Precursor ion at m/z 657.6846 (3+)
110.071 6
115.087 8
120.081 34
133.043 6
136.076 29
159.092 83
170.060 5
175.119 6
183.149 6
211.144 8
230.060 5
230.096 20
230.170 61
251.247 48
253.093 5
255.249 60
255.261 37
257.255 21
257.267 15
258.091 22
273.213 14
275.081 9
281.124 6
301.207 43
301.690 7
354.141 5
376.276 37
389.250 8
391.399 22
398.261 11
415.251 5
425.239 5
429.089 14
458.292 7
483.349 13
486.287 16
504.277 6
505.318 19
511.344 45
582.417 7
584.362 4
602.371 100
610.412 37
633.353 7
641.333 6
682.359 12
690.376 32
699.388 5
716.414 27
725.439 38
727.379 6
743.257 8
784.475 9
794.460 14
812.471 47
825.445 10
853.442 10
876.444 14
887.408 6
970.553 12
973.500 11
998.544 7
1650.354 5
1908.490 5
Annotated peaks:
376.276	y1
505.318	y2
602.371	y3
301.690	y3^2
716.414	y4
876.444	y5
973.500	y6
301.207	b1
398.261	b2
511.344	b3
610.412	b4
725.439	b5
812.471	b6
998.544	b7
584.362	y3-H2O
699.388	y4-NH3
794.460	b6-H2O
273.213	a1
483.349	a3
582.417	a4
784.475	a6
970.553	a7
183.149	internal PL-CO
211.144	internal PL
230.096	internal PC[Carbamidomethyl]-CO
258.091	internal PC[Carbamidomethyl]
275.081	internal C[Carbamidomethyl]N
425.239	internal PLVN[Deamidated]
133.043	imm(C(cam))
159.092	imm(W)
230.170	cleaved tag
Proposed peptide: [TMT6plex]-APLVN[Deamidated]SWPC[Carbamidomethyl]NPEK[TMT6plex] (99%)
PTMs: a TMT 6/10/11-plex tag on the N-terminus, deamidation on N5, carbamidomethylation on C9 and a TMT 6/10/11-plex tag on K13 | Elemental formula: C83[13C]8H141N19[15N]2O25S | Error: -0.9 ppm | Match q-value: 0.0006 | Residues whose order the peaks leave open: none

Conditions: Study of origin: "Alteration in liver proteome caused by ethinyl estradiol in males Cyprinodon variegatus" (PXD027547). Derived from Cyprinodon variegatus. Conditions of this sample: run type: fraction series; material: liver; sex: male; TMT mix: 5 ethinyl estradiol 100 ng/L pools and 5 solvent control (DMSO) pools; time: 7 days exposure. The sample was digested using trypsin. Instrument | LTQ Orbitrap Elite.